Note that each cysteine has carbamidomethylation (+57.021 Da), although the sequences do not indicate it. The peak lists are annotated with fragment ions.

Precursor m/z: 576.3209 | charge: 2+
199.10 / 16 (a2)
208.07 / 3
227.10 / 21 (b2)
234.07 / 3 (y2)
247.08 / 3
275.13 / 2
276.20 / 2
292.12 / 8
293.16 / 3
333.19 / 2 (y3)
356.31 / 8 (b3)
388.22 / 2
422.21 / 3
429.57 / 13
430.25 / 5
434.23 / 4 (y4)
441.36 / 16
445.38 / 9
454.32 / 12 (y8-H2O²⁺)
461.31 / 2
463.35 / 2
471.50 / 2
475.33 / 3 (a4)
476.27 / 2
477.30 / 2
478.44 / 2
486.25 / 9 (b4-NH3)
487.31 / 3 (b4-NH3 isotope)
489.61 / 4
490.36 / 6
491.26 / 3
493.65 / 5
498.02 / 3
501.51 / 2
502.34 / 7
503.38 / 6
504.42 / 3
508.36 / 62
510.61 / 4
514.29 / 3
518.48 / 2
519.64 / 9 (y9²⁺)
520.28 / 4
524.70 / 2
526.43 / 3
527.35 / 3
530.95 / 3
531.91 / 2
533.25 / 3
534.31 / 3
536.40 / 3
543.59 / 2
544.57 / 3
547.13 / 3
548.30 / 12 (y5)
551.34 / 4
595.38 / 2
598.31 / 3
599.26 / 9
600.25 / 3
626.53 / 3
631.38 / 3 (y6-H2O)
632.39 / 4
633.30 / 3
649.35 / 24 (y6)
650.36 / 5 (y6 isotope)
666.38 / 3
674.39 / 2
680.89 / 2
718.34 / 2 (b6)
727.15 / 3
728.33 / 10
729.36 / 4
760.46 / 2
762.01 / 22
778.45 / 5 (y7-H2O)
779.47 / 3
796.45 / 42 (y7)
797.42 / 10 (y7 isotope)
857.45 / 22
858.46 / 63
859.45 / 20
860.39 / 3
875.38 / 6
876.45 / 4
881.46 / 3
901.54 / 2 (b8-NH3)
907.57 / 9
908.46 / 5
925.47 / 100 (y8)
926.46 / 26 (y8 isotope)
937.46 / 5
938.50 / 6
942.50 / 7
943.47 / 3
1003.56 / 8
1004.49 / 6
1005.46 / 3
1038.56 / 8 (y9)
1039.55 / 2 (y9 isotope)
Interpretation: ILEFTNTVSK
Certainty: almost certain
Other contenders: none in contention
Modified residues: none
Theoretical neutral mass: 1150.6234 Da
Explained intensity: 41%
Bond coverage: 8 of 9
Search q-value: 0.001
Species: Mesomycoplasma hyopneumoniae
Residues the ladder does not order: S9-K10

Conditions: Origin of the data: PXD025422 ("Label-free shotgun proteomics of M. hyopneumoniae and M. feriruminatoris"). Species listed for the study: Mesomycoplasma hyopneumoniae 232 and Mycoplasma feriruminatoris. Conditions of this sample: strain: 232; material: cells; medium: Hayflick medium without glucose with 0.5% sodium pyruvate; time: 48 h growth. The peptides come from proteins digested with trypsin. Recorded with CID fragmentation (instrument: LTQ Orbitrap Velos). Low-resolution MS/MS; allow 0.5 m/z on fragment masses.